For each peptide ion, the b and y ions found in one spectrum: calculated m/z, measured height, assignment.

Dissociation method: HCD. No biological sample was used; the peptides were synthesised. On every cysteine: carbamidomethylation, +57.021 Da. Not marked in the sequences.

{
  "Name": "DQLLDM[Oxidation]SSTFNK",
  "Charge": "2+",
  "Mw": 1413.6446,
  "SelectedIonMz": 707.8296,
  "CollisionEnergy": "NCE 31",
  "peakList": [[147.113,188,"y1"],[244.093,1000,"b2"],[261.156,99,"y2"],[357.177,354,"b3"],[408.224,85,"y3"],[509.272,51,"y4"],[596.304,78,"y5"],[683.336,106,"y6"],[830.371,119,"y7"],[945.398,410,"y8"],[1058.482,292,"y9"],[1171.566,181,"y10"]]
}

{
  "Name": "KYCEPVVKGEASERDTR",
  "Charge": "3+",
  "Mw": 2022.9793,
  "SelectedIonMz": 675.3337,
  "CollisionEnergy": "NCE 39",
  "peakList": [[175.119,323,"y1"],[274.151,60,"y4++"],[276.167,1000,"y2"],[292.166,67,"b2"],[391.194,63,"y3"],[452.196,39,"b3"],[547.295,50,"y4"],[574.786,71,"y10++"],[581.239,58,"b4"],[624.321,128,"y11++"],[674.832,113,"b12++"],[722.381,356,"y13++"],[786.902,65,"y14++"],[866.918,129,"y15++"],[948.449,173,"y16++"],[1020.470,64,"y9"],[1148.565,53,"y10"]]
}

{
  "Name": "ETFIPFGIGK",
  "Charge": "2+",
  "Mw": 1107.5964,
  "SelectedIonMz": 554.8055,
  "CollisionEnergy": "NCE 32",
  "peakList": [[147.113,9,"y1"],[204.134,55,"y2"],[231.098,62,"b2"],[261.158,13,"y5++"],[309.684,70,"y6++"],[317.218,29,"y3"],[366.226,8,"y7++"],[374.240,94,"y4"],[378.166,72,"b3"],[491.250,7,"b4"],[521.308,49,"y5"],[618.361,1000,"y6"],[731.445,85,"y7"],[792.393,1,"b7"],[878.513,73,"y8"],[979.561,5,"y9"]]
}

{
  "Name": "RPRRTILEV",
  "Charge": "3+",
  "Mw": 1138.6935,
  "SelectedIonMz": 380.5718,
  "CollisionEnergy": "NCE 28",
  "peakList": [[118.086,845,"y1"],[254.161,36,"b2"],[283.685,49,"b4++"],[334.209,69,"b5++"],[390.751,199,"b6++"],[447.293,308,"b7++"],[492.303,142,"y8++"],[511.815,1000,"b8++"]]
}

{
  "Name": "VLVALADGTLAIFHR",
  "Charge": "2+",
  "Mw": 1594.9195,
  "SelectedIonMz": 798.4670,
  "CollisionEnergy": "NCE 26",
  "peakList": [[175.119,141,"y1"],[213.160,462,"b2"],[312.178,175,"y2"],[312.228,345,"b3"],[383.265,549,"b4"],[459.246,503,"y3"],[496.349,340,"b5"],[550.796,59,"y10++"],[567.386,185,"b6"],[572.330,228,"y4"],[607.338,146,"y11++"],[642.857,309,"y12++"],[643.367,463,"y5"],[682.413,183,"b7"],[692.391,581,"y13++"],[739.435,27,"b8"],[748.933,72,"y14++"],[756.452,170,"y6"],[840.483,89,"b9"],[857.499,163,"y7"],[914.521,615,"y8"],[953.567,25,"b10"],[1024.604,75,"b11"],[1029.548,790,"y9"],[1100.585,1000,"y10"],[1137.688,31,"b12"],[1213.669,367,"y11"],[1284.706,321,"y12"],[1383.774,116,"y13"],[1421.815,19,"b14"]]
}

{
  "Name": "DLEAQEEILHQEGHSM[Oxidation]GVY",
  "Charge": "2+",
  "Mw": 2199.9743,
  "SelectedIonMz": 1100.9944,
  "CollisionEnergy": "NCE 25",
  "peakList": [[229.118,44,"b2"],[338.171,15,"y3"],[358.161,69,"b3"],[429.198,71,"b4"],[485.206,41,"y4"],[557.257,57,"b5"],[572.238,95,"y5"],[686.299,73,"b6"],[709.297,46,"y6"],[766.319,125,"y7"],[815.342,131,"b7"],[822.870,21,"y14++"],[858.895,80,"b15++"],[886.899,72,"y15++"],[895.361,53,"y8"],[922.418,166,"y16++"],[928.426,97,"b8"],[932.413,217,"b16++"],[960.923,204,"b17++"],[986.939,87,"y17++"],[1010.457,1000,"b18++"],[1023.420,76,"y9"],[1041.510,56,"b9"],[1043.481,116,"y18++"],[1160.479,162,"y10"],[1178.569,70,"b10"],[1273.563,96,"y11"],[1306.627,24,"b11"],[1386.647,28,"y12"],[1435.670,32,"b12"],[1515.690,17,"y13"]]
}

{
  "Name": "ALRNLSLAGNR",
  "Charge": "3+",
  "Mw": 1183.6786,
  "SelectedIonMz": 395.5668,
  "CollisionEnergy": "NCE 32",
  "peakList": [[175.119,272,"y1"],[185.128,49,"b2"],[289.162,35,"y2"],[328.198,12,"b6++"],[341.230,74,"b3"],[346.183,451,"y3"],[417.220,1000,"y4"],[455.272,173,"b4"],[500.786,18,"y9++"],[530.305,293,"y5"],[557.328,43,"y10++"],[568.357,90,"b5"],[617.337,181,"y6"],[655.389,289,"b6"],[768.473,62,"b7"]]
}

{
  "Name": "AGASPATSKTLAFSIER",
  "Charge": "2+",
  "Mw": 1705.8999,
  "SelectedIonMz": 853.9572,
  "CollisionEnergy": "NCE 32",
  "peakList": [[129.066,78,"b2"],[175.119,236,"y1"],[200.103,184,"b3"],[287.135,190,"b4"],[304.162,40,"y2"],[384.188,61,"b5"],[417.246,17,"y3"],[455.225,31,"b6"],[504.278,149,"y4"],[532.809,27,"y9++"],[556.273,47,"b7"],[576.325,17,"y10++"],[626.848,114,"y11++"],[643.305,22,"b8"],[651.346,183,"y5"],[662.367,63,"y12++"],[702.380,88,"b15++"],[710.893,1000,"y13++"],[722.383,309,"y6"],[754.409,306,"y14++"],[789.928,59,"y15++"],[818.439,84,"y16++"],[835.467,286,"y7"],[872.447,45,"b10"],[936.515,676,"y8"],[985.531,40,"b11"],[1064.610,281,"y9"],[1151.642,455,"y10"],[1252.690,346,"y11"],[1290.669,17,"b14"],[1323.727,205,"y12"],[1403.753,41,"b15"],[1420.779,616,"y13"],[1507.812,31,"y14"]]
}

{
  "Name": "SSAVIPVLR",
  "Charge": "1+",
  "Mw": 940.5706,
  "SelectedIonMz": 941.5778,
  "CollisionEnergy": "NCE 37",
  "peakList": [[175.071,60,"b2"],[175.119,751,"y1"],[246.108,1000,"b3"],[288.203,165,"y2"],[345.177,984,"b4"],[458.261,89,"b5"],[484.324,555,"y4"],[555.314,81,"b6"],[597.408,97,"y5"],[767.514,43,"y7"]]
}

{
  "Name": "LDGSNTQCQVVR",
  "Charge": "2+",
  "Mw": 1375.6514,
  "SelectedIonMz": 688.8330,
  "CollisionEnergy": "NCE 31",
  "peakList": [[175.119,606,"y1"],[229.118,391,"b2"],[274.187,446,"y2"],[286.140,198,"b3"],[373.172,60,"b4"],[373.256,290,"y3"],[395.205,26,"y6++"],[445.729,30,"y7++"],[487.215,152,"b5"],[501.314,305,"y4"],[588.262,89,"b6"],[661.345,1000,"y5"],[716.321,15,"b7"],[789.404,831,"y6"],[876.352,14,"b8"],[890.451,688,"y7"],[1004.494,495,"y8"],[1091.526,172,"y9"],[1148.548,445,"y10"],[1263.575,281,"y11"]]
}

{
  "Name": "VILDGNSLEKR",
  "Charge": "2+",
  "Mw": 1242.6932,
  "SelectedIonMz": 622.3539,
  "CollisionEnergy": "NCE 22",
  "peakList": [[175.119,146,"y1"],[213.160,601,"b2"],[303.214,193,"y2"],[326.244,93,"b3"],[402.222,83,"y7++"],[441.271,206,"b4"],[459.736,135,"y8++"],[516.278,1000,"y9++"],[572.820,261,"y10++"],[746.416,56,"y6"],[803.437,425,"y7"],[918.464,419,"y8"],[941.494,99,"b9"],[1031.548,894,"y9"]]
}